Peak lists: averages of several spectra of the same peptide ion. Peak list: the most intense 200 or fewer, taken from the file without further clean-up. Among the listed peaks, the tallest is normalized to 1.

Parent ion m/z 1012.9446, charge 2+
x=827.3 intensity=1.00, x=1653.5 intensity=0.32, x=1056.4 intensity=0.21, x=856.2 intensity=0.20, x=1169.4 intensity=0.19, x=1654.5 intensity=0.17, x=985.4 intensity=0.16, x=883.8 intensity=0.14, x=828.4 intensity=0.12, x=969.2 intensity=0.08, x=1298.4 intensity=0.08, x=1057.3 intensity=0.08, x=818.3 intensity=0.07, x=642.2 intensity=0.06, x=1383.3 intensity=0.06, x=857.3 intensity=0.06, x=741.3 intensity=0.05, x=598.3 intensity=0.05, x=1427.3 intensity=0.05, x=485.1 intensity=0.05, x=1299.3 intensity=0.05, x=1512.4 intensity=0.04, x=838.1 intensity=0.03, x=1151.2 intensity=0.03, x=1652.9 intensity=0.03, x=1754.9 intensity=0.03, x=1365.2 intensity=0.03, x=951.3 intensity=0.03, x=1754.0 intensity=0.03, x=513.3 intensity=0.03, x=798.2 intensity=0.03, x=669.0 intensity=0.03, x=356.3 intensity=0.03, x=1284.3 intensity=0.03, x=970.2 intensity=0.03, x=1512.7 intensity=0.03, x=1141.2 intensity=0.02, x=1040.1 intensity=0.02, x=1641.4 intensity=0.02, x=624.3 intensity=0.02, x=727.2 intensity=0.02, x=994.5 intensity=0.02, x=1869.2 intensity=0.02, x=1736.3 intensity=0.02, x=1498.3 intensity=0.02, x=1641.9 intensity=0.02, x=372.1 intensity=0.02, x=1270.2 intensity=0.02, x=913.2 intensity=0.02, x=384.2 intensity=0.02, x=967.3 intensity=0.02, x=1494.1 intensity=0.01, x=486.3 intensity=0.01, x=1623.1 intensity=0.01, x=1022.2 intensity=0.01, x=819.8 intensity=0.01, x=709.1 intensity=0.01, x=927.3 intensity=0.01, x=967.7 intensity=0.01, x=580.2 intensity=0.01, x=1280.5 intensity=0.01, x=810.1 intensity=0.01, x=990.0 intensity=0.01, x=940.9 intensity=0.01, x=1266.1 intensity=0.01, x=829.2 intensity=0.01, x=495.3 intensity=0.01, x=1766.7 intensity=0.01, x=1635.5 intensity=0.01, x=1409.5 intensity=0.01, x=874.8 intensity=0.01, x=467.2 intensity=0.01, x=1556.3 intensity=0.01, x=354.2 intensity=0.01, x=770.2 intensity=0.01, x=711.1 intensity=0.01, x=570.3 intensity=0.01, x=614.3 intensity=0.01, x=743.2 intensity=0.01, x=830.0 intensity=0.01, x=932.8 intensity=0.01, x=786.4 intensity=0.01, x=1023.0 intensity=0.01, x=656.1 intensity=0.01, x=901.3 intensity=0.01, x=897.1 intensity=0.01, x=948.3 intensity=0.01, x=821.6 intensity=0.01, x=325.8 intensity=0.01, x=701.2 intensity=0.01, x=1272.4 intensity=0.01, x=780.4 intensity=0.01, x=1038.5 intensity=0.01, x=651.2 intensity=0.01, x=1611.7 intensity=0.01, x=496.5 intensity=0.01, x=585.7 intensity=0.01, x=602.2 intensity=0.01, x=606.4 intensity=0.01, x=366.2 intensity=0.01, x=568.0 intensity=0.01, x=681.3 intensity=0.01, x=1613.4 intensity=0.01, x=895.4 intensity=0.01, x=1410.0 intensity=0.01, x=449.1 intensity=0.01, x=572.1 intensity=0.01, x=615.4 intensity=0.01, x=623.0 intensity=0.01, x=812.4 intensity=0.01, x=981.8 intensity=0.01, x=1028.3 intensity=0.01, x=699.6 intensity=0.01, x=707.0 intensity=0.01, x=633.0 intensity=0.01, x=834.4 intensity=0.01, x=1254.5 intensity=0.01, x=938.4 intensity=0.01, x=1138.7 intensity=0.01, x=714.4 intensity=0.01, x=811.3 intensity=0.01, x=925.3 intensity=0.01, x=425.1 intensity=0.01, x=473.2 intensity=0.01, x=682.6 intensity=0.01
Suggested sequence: EEIPEEELAEDVEEIDH, very strong
Modifications: none | Theoretical neutral mass: 2023.8746 Da | Intensity explained: 72% | Source protein: Plasma membrane calcium-transporting ATPase 1 (Atp2b1, P11505) | Protein positions: 1079-1095 | Order not fixed by the main ion series: P4-E5, E7-L8, E10-D11, I15-H17
Labelled peaks: 513.3 [y4]; 598.3 [b5]; 624.3 [y5-H2O]; 642.2 [y5]; 727.2 [b6]; 741.3 [y6]; 818.3 [y14-H2O++]; 827.3 [y14++]; 856.2 [y7 or b7]; 883.8 [y15++]; 951.3 [b8-H2O]; 969.2 [b8]; 970.2 [b8 M+1]; 985.4 [y8]; 1056.4 [y9]; 1057.3 [y9 M+1]; 1169.4 [y10 or b10]; 1284.3 [b11]; 1298.4 [y11]; 1299.3 [y11 M+1]; 1383.3 [b12]; 1427.3 [y12]; 1512.4 [b13]; 1641.4 [b14]; 1653.5 [y14]; 1654.5 [y14 M+1]

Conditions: The sample was obtained from Rattus norvegicus. Fragmentation technique: CID. Fragments were measured at unit resolution, so match them within 0.5 m/z.